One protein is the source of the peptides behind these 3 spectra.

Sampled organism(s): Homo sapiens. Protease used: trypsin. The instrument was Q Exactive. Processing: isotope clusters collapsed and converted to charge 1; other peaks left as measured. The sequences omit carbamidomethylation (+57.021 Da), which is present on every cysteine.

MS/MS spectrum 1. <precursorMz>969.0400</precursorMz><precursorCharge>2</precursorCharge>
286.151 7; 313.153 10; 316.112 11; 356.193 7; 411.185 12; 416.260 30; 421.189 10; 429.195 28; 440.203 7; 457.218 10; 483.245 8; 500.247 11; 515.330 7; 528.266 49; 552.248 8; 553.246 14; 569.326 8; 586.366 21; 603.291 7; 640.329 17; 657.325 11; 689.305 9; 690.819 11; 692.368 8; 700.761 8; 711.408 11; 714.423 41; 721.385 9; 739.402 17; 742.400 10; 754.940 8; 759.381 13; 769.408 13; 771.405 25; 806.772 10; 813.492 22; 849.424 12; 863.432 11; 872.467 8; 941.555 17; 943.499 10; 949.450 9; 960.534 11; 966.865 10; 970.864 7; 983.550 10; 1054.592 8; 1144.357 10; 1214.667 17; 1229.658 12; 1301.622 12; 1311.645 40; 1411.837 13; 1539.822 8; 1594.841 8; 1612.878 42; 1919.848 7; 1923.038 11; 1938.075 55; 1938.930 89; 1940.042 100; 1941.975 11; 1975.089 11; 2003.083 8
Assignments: 416.260 is y3+ | 515.330 is y4+ | 586.366 is y5+ | 714.423 is y6+ | 813.492 is y7+ | 941.555 is y8+ | 754.940 is y13++ | 316.112 is b3+ | 429.195 is b4+ | 528.266 is b5+ | 769.408 is b7+ | 286.151 is y2-NH3+ | 411.185 is b4-H2O+ | 960.534 is parent-NH3++ | 356.193 is internal QLN
Best hit: EADLVQLNLQVQAVLQR
Posterior probability: 99%

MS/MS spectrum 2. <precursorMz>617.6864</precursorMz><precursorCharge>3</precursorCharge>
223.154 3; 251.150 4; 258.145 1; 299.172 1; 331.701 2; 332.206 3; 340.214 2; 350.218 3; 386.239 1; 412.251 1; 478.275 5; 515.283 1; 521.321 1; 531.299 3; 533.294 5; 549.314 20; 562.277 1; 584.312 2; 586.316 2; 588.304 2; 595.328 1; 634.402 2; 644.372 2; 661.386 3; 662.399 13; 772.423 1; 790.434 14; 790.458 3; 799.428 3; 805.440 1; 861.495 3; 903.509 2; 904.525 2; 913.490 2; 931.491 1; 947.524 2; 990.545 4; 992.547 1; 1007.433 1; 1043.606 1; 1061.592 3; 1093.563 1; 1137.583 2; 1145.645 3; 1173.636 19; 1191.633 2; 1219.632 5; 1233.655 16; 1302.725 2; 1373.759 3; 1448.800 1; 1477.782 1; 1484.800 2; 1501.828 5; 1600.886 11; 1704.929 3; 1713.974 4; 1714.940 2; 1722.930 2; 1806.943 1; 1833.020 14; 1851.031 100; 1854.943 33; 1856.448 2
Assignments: 533.294 is y4+ | 661.386 is y5+ | 790.434 is y6+ | 903.509 is y7+ | 990.545 is y8+ | 595.328 is y10++ | 1302.725 is y11+ | 1373.759 is y12+ | 1501.828 is y13+ | 1600.886 is y14+ | 1713.974 is y15+ | 251.150 is b2+ | 350.218 is b3+ | 478.275 is b4+ | 549.314 is b5+ | 662.399 is b6+ | 331.701 is b6++ | 790.458 is b7+ | 861.495 is b8+ | 1704.929 is b15+ | 258.145 is y2-H2O+ | 386.239 is y3-H2O+ | 515.283 is y4-H2O+ | 772.423 is y6-H2O+ | 586.316 is y10-H2O++ | 1484.800 is y13-NH3+ | 332.206 is b3-H2O+ | 931.491 is b9-NH3+ | 1043.606 is b10-H2O+ | 1173.636 is b11-NH3+ | 223.154 is a2+ | 521.321 is a5+ | 634.402 is a6+ | 1851.031 is parent+ | 299.172 is internal VQA
Best hit: HLVQALQASLEKEKEK
Posterior probability: 99%

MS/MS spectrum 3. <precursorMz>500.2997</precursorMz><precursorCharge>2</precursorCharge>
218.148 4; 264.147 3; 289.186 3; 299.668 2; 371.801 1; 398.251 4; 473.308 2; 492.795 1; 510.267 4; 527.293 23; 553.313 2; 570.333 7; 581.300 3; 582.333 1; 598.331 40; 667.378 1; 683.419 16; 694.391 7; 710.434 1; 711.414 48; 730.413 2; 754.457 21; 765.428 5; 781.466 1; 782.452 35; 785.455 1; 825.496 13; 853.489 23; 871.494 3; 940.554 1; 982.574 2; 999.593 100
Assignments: 218.148 is y2+ | 289.186 is y3+ | 473.308 is y5+ | 730.413 is y7+ | 398.251 is b3+ | 527.293 is b4+ | 264.147 is b4++ | 598.331 is b5+ | 299.668 is b5++ | 711.414 is b6+ | 782.452 is b7+ | 853.489 is b8+ | 510.267 is b4-NH3+ | 581.300 is b5-NH3+ | 694.391 is b6-NH3+ | 765.428 is b7-NH3+ | 570.333 is a5+ | 683.419 is a6+ | 754.457 is a7+ | 825.496 is a8+ | 999.593 is parent+
Best hit: RLQEALAAK
Posterior probability: 99%

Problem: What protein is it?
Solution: Golgin subfamily A member 3 (GOLGA3, Q08378).

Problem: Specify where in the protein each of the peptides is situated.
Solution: RLQEALAAK (1009-1017), EADLVQLNLQVQAVLQR (1146-1162), HLVQALQASLEKEKEK (1172-1187).

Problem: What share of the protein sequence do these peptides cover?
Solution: The coverage comes to 42 of 1498 residues, or 3%.